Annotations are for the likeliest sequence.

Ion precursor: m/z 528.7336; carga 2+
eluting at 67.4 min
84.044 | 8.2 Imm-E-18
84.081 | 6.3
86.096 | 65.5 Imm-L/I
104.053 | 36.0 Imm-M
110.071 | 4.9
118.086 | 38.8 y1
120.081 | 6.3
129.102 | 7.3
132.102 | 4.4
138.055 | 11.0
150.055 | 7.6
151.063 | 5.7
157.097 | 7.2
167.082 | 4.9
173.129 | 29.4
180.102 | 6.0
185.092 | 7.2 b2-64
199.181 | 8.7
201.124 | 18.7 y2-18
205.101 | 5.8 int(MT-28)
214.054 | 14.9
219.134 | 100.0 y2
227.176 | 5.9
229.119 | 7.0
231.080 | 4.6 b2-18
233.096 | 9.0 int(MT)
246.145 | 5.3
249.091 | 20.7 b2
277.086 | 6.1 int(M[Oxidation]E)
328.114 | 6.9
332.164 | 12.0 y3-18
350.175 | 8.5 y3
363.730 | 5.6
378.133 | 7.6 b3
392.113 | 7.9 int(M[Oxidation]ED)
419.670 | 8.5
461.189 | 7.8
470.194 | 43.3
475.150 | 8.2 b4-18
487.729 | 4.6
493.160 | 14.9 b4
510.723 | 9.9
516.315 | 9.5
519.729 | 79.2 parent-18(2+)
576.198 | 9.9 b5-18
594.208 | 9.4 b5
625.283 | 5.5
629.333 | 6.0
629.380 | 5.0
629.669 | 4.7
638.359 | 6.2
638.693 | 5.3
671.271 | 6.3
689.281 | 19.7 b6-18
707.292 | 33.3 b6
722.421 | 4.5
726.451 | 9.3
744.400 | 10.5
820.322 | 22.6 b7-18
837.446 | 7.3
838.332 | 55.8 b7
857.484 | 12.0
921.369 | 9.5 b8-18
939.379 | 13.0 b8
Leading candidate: TM[Oxidation]EDTLMTV
Estimated confidence: 0.99
Other possibilities: -
Modifications: oxidation on M2 | Error: +1.1 ppm | Share of listed intensity explained: 66% | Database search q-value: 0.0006 | Organism: Homo sapiens | Observed mass: 1055.453 Da | Order not shown by the fragments: T1-M2

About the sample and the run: Origin (species): Homo sapiens. Sample conditions: run type: fraction series; strain: SK-N-MC expressing HLA-A*02:01; material: cells; health: Ewing sarcoma; treatment: interferon gamma; dose: 100 IU/mL; time: 24 h; extract: HLA class I peptides (bb7.2 immunoprecipitation); fraction: 1. The spectra come from peptides that were not subjected to protease digestion. Mass spectrometer: Orbitrap Fusion. Fragmentation method: HCD.